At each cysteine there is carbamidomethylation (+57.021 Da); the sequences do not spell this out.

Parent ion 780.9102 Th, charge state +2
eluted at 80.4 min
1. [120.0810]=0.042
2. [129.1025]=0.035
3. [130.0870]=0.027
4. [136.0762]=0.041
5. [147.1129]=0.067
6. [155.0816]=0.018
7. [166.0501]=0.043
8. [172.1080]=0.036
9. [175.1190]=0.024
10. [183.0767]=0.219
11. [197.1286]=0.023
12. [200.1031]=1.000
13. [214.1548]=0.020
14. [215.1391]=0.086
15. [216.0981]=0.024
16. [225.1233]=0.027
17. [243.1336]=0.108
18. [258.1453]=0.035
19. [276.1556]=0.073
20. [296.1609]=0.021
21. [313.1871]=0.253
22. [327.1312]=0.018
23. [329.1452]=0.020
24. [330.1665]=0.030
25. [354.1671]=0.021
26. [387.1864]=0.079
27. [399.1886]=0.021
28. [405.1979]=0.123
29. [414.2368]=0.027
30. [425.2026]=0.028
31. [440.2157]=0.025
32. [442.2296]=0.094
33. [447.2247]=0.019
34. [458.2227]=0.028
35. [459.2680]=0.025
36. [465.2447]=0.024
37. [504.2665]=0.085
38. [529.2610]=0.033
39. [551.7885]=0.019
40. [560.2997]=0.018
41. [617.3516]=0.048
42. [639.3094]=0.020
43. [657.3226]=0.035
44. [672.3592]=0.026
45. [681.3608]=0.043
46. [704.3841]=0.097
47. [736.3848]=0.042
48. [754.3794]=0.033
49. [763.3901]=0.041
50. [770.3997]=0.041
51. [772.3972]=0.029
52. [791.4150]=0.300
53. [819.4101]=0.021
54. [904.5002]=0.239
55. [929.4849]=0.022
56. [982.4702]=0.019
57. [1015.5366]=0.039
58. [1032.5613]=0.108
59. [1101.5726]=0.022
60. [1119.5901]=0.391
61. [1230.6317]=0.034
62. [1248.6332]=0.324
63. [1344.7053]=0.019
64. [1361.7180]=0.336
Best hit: AQLESQLSSLVEEK, 0.99
Modifications: none | Theoretical neutral mass: 1559.8043 Da | Matched intensity: 90% | Backbone bonds with an ion: 12 of 13 | Protein's organism: Pristionchus pacificus | Observed mass: 1559.806 Da
Interpreted peaks:
129.1025	y1-H2O
130.0870	y1-NH3
147.1129	y1
172.1080	a2
183.0767	b2-NH3
200.1031	b2
215.1391	int. LE-CO
216.0981	int. SQ
225.1233	int. LE-H2O
243.1336	int. LE
258.1453	y2-H2O
276.1556	y2
296.1609	b3-NH3
313.1871	b3
330.1665	int. LES
387.1864	y3-H2O
405.1979	y3
414.2368	a4
425.2026	b4-NH3
442.2296	b4
458.2227	int. QLES
504.2665	y4
529.2610	b5
551.7885	y10-NH3^2
560.2997	y10^2
617.3516	y5
639.3094	b6-H2O
657.3226	b6
672.3592	y12-H2O^2
681.3608	y12^2
704.3841	y6
736.3848	y13-H2O^2
770.3997	b7
772.3972	precursor-NH3^2
791.4150	y7
904.5002	y8
1015.5366	y9-NH3
1032.5613	y9
1101.5726	y10-H2O
1119.5901	y10
1230.6317	y11-H2O
1248.6332	y11
1361.7180	y12

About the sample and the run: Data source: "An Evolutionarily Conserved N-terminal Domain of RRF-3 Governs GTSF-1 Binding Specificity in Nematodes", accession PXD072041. Species listed for the study: Caenorhabditis briggsae and Pristionchus pacificus. Sample details: material: whole animals (gravid adults); genotype: wild type; treatment: IgG control (rabbit IgG); time: adult; extract: immunoprecipitation. Peptides were generated by digestion with trypsin. Data were collected with HCD fragmentation on Q Exactive Plus.